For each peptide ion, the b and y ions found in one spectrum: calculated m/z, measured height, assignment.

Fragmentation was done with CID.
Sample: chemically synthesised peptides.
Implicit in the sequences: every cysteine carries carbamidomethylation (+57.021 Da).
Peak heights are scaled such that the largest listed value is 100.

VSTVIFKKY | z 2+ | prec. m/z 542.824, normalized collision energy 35
182.081 21 y1
187.108 8 b2
288.155 6 b3
293.173 5 y4^2
310.176 35 y2
349.715 5 y5^2
387.224 11 b4
388.239 3 b7^2
399.250 5 y6^2
438.271 28 y3
449.773 100 y7^2
452.287 23 b8^2
493.289 83 y8^2
500.308 16 b5
585.340 54 y4
647.376 6 b6
698.424 86 y5
775.471 11 b7
797.492 33 y6
898.540 31 y7
903.566 40 b8
985.572 10 y8

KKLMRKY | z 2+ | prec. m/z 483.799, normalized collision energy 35
182.081 5 y1
257.197 6 b2
310.176 5 y2
329.215 9 b5^2
355.705 3 y5^2
370.281 7 b3
393.263 100 b6^2
419.752 71 y6^2
466.277 73 y3
501.322 5 b4
597.318 22 y4
657.423 14 b5
710.402 88 y5
785.518 6 b6
838.497 61 y6

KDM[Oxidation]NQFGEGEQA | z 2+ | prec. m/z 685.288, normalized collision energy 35
218.114 7 y2
244.129 1 b2
347.156 2 y3
391.165 4 b3
404.178 14 y4
505.208 6 b4
512.214 2 b9^2
533.220 6 y5
576.735 23 b10^2
590.242 37 y6
633.266 43 b5
640.764 100 b11^2
737.310 30 y7
780.334 49 b6
837.356 11 b7
865.369 4 y8
966.399 61 b8
979.412 5 y9
1023.420 8 b9
1126.447 2 y10
1152.463 47 b10

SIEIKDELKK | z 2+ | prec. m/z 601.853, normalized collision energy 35
201.123 33 b2
275.208 12 y2
330.166 70 b3
380.732 3 y6^2
388.292 33 y3
437.274 18 y7^2
443.250 30 b4
501.795 93 y8^2
517.334 55 y4
528.800 4 b9^2
558.337 21 y9^2
571.345 8 b5
632.361 92 y5
686.372 58 b6
760.456 100 y6
815.415 45 b7
873.540 95 y7
928.499 75 b8
1002.583 91 y8
1056.594 95 b9

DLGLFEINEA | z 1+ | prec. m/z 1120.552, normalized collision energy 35
399.224 1 b4
446.225 2 y4
546.292 5 b5
575.267 3 y5
675.335 26 b6
722.336 8 y6
788.419 60 b7
835.420 2 y7
892.441 7 y8
902.462 16 b8
1005.525 2 y9
1031.504 100 b9

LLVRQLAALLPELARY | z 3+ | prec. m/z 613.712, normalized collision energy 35
182.081 2 y1
227.175 2 b2
338.182 4 y2
374.703 43 y6^2
397.766 2 b7^2
409.219 5 y3
431.245 7 y7^2
433.285 11 b8^2
482.345 7 b4
487.787 2 y8^2
489.827 54 b9^2
522.303 20 y4
523.306 16 y9^2
546.369 71 b10^2
558.824 5 y10^2
594.895 73 b11^2
651.346 4 y5
659.416 4 b12^2
679.396 1 y12^2
715.958 9 b13^2
723.488 2 b6
748.399 100 y6
751.477 3 b14^2
757.446 3 y13^2
794.525 5 b7
806.980 3 y14^2
829.527 48 b15^2
861.483 7 y7
863.522 2 y15^2
865.562 3 b8
978.646 10 b9
1045.604 5 y9
1091.730 17 b10

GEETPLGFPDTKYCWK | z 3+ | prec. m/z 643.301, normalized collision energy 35
187.071 2 b2
316.114 2 b3
417.162 10 b4
443.218 13 y6^2
514.214 2 b5
549.258 17 y8^2
622.792 6 y9^2
627.298 6 b6
636.809 4 b12^2
651.303 6 y10^2
656.286 2 y4
707.845 2 y11^2
756.371 100 y12^2
784.381 2 y5
798.356 2 b14^2
806.895 35 y13^2
831.388 2 b8
871.416 37 y14^2
885.429 1 y6
891.396 2 b15^2
1043.468 1 b10
1097.508 1 y8

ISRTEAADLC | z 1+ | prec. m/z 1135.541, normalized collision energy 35
587.315 7 b5
729.389 2 b7
844.416 100 b8
935.425 3 y8
957.500 12 b9

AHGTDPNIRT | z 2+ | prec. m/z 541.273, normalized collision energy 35
209.103 43 b2
266.125 5 b3
367.172 2 b4
482.199 69 b5
505.754 29 y9^2
600.346 100 y5
715.373 7 y6
816.421 7 y7
873.442 76 y8